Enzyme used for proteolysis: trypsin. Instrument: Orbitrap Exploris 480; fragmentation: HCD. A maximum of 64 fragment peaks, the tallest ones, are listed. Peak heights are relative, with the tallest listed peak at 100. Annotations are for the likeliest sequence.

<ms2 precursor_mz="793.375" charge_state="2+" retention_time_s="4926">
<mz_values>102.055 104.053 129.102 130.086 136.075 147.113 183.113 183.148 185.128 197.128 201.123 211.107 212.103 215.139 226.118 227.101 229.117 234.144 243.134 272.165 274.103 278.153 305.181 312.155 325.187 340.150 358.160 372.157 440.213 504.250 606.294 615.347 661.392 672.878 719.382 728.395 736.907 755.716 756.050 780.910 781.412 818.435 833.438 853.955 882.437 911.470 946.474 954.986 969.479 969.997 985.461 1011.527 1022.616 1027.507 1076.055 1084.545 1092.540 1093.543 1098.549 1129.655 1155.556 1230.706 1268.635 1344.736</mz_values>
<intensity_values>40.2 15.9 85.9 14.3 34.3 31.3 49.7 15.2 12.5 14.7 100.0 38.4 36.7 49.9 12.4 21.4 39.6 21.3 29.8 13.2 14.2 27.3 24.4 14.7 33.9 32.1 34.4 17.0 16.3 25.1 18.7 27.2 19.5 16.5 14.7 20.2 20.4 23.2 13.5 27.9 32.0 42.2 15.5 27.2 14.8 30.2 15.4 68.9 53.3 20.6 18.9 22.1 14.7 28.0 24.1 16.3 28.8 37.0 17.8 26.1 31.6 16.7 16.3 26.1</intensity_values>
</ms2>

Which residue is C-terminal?
K (lysine).

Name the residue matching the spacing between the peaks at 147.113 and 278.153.
Subtraction gives 131.040, which matches the residue mass of methionine (M) (131.040).

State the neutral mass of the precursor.
First m/z − 1.00728, then × 2: 1584.735 Da.

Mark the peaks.
* 147.113 = y1
* 278.153 = y2
* 606.294 = y5
* 719.382 = y6
* 882.437 = y7
* 969.479 = y8
* 243.134 = b2
* 129.102 = y1-H2O
* 130.086 = y1-NH3
* 372.157 = b3-H2O
* 440.213 = b4-CH4SO
* 102.055 = a1
* 215.139 = a2
* 104.053 = imm M
* 136.075 = imm Y

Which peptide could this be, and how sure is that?
EIM[+15.9949]NLSYLAEQMK (0.90)
Looks chimeric with: EVELSDAYQNTGAQLVKEVASK, 3+, precursor 793.74. Ions: b2 229.117, y2 234.144, y3 305.181, b3 358.160, y6 661.392, y11 1129.655, y12 1230.706